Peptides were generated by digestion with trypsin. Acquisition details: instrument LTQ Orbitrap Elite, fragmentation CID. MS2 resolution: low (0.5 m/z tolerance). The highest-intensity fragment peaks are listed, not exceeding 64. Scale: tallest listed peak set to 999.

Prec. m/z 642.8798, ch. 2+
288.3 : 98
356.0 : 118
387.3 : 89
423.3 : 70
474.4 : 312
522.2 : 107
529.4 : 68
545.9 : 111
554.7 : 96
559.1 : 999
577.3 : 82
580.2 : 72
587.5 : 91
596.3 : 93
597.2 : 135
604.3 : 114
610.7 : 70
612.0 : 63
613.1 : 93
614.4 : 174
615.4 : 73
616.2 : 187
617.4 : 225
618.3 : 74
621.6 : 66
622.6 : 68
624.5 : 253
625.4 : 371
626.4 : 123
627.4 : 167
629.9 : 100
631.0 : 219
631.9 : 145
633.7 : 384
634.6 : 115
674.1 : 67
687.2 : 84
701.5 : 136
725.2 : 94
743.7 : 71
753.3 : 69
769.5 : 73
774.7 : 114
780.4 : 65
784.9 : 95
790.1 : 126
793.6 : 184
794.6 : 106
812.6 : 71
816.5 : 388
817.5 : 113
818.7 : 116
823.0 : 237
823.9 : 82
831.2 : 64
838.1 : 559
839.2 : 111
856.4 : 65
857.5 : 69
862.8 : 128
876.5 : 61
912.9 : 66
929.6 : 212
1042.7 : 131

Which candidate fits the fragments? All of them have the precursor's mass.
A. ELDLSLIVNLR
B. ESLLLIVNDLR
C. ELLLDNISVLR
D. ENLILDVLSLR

The answer is C. Looking at matched b and y ions, we get 5 for A, 2 for B, 10 for C and 2 for D.

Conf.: 0.99
Labelled peaks:
- 288.3: y2
- 387.3: y3
- 474.4: y4
- 522.2: y9²⁺
- 587.5: y5
- 633.7: parent-H2O²⁺
- 701.5: y6
- 816.5: y7
- 817.5: y7 13C
- 929.6: y8
- 1042.7: y9